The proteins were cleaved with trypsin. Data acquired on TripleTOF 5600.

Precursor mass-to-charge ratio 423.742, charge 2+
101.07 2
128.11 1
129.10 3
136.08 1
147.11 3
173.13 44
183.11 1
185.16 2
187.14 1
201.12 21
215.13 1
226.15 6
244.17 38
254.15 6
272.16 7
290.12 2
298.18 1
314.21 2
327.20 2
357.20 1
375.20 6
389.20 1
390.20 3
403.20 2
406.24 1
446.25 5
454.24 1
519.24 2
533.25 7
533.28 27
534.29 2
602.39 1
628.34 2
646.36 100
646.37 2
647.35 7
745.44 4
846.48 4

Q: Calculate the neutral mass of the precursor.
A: 845.469 Da, which is the difference m/z − 1.00728 multiplied by 2.

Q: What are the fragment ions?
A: y1 (147.11); a2 (173.13); b2-H2O (183.11); b2 (201.12); y2-H2O (226.15); y2 (244.17); int(ISA-H2O) (254.15); int(ISA) (272.16); int(SAM) (290.12); b3 (314.21); y3-H2O (357.20); y3 (375.20); int(ISAM) (403.20); y4 (446.25); y5 (533.28); y6-H2O (628.34); y6 (646.36); y7 (745.44); parent (846.48)

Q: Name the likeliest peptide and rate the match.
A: TVISAMPK, 99%

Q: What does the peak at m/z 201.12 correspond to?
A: m/z 201.12 corresponds to b2, i.e. the first 2 residues (TV), charge 1+.